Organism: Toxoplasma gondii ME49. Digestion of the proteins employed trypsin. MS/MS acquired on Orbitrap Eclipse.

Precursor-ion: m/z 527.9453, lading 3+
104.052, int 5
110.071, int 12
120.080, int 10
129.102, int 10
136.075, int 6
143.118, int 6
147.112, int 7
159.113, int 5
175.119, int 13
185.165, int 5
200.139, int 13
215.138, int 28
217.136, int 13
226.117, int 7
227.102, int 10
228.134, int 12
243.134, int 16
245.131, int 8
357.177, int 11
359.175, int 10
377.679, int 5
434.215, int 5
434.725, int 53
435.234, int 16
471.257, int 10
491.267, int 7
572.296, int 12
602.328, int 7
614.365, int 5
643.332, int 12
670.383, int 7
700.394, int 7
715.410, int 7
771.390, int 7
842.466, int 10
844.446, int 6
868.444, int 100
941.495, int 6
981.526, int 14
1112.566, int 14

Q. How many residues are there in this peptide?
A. Residues: 13.

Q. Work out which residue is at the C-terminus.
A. Arginine, symbol R.

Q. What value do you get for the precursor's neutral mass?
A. Mass (neutral) 1580.814 Da, computed as (m/z − 1.00728) × 3.

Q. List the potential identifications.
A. LENLMIPQAHPYR - very high, 99%

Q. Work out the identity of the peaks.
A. Imm-M = 104.052; Imm-H = 110.071; Imm-Y = 136.075; y1 = 175.119; NL-CO internal = 200.139; a2 = 215.138; LM-CO internal = 217.136; PQ internal = 226.117; NL internal = 228.134; b2 = 243.134; LM internal = 245.131; b3 = 357.177; NLM internal = 359.175; PQAH internal = 434.215; y7^2 = 434.725; y3 = 435.234; y8^2 = 491.267; y4 = 572.296; y5 = 643.332; y6 = 771.390; y7 = 868.444; y8 = 981.526; y9 = 1112.566